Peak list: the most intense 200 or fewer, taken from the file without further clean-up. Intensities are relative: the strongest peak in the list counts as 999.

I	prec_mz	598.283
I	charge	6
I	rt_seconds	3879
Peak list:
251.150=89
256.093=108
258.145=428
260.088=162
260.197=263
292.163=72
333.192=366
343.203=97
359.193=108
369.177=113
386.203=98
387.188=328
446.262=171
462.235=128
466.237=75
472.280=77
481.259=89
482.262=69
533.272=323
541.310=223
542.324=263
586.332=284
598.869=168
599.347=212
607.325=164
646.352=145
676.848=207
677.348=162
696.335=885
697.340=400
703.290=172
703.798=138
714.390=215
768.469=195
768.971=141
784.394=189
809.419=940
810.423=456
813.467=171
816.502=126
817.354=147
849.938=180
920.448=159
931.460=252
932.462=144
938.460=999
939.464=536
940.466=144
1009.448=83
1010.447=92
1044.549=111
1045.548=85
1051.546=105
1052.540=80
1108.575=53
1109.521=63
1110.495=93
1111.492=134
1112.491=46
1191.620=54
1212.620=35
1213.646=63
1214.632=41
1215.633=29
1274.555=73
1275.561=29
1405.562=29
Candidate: M[Oxidation]GCLLKFSGDLDDQTCREDLHFLFSNHGEIK
Posterior probability: 0.90
Also possible: none in contention
Chemical formula: C155H238N42O50S3
Intensity explained: 14%
Backbone bonds with an ion: 8 of 30
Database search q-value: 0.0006
Protein: Lupus La protein homolog (Ssb, P32067)
Taxon: Mus musculus
Measured neutral mass: 3583.654 Da
Matched peaks: 260.088 = internal-SGD; 260.197 = y2; 292.163 = y5(2+); 446.262 = y4; 462.235 = internal-LFSN; 466.237 = y8(2+); 481.259 = y12(3+); 784.394 = y7; 931.460 = y8; 932.462 = y8 isotope; 1044.549 = y9; 1045.548 = y9 isotope; 1191.620 = y10

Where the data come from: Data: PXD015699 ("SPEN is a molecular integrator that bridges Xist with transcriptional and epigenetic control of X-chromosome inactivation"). The sample was sourced from Mus musculus. Recorded for this sample: material: nuclear extract; extract: GFP-trap immunoprecipitate. Digestion of the proteins employed trypsin. Instrument: Q Exactive HF-X (fragmentation by HCD).